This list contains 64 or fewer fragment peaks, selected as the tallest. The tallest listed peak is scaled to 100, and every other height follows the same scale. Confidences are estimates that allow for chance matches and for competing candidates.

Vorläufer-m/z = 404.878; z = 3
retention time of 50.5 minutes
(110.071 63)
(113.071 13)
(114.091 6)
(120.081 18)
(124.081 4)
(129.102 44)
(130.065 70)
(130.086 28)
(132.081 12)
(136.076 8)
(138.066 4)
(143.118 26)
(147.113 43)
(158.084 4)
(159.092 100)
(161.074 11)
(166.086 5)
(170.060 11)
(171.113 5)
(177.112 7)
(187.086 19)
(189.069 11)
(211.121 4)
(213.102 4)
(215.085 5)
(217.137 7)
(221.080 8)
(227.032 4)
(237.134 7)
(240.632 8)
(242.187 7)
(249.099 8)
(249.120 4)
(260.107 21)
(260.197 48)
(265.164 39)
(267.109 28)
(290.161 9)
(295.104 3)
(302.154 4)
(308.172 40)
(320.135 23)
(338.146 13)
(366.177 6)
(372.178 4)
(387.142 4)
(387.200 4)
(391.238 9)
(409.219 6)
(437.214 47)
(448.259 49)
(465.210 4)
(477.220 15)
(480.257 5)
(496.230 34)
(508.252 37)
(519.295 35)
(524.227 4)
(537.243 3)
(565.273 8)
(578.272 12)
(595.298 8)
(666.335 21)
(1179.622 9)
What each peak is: 147.113 y1 +K | 260.197 y2 +L | 391.238 y3 +M | 448.259 y4 +G | 519.295 y5 +A | 171.113 b2 +AV | 308.172 b3 +H | 437.214 b4 +E | 508.252 b5 +A | 477.220 b9 2+ | 129.102 y1-H2O | 130.086 y1-NH3 | 242.187 y2-H2O | 290.161 b3-H2O | 143.118 a2 | 409.219 a4 | 480.257 a5 | 161.074 int. GM-CO | 189.069 int. GM | 237.134 int. VH | 249.099 int. HE-H2O | 260.107 int. AGM | 267.109 int. HE | 302.154 int. GML | 320.135 int. HEA-H2O | 338.146 int. HEA | 366.177 int. VHE | 524.227 int. HEAW | 110.071 imm H | 159.092 imm W
Top hit: AVHEAWAGMLK
Confidence: near certain
Chemical formula: C55H85N15O14S; Calculated mass: 1211.6121 Da; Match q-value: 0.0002; Taxon: Homo sapiens; Residues whose order the peaks leave open: A1-V2

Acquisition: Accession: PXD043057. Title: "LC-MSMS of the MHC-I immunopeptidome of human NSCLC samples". Organism(s): Homo sapiens. Note that the peptides were measured with no protease digestion. The experiment used orbitrap as its mass spectrometer.